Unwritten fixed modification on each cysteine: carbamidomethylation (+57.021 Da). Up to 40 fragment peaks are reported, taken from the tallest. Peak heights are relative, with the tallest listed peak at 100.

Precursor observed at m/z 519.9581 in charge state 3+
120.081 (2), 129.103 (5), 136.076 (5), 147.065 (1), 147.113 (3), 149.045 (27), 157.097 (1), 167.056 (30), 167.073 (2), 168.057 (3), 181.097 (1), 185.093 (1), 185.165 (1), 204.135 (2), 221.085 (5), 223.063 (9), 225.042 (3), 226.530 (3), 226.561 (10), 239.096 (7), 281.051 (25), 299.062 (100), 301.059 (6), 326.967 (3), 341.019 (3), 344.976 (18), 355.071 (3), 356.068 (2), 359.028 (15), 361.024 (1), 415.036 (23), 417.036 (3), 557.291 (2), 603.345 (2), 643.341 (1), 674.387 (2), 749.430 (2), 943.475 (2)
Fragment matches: 147.113 y1 +K | 204.135 y2 +G | 603.345 y6 | 674.387 y7 +A | 643.341 b6 | 129.103 y1-H2O
Proposed peptide: VDKTQALQALQSAGK (probable)
Elemental formula: C66H116N20O23
Monoisotopic mass: 1556.8522 Da
Precursor error: +0.2 ppm
Intensity explained: 4%
Cleavages seen: 5 of 14
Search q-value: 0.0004
Source protein: Fimbrin (FOMPIDRAFT_1026319, S8DKM7)

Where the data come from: Sampled organism(s): Fomitopsis pinicola. Enzymatic digestion was performed using trypsin. Instrument: Orbitrap Exploris 480.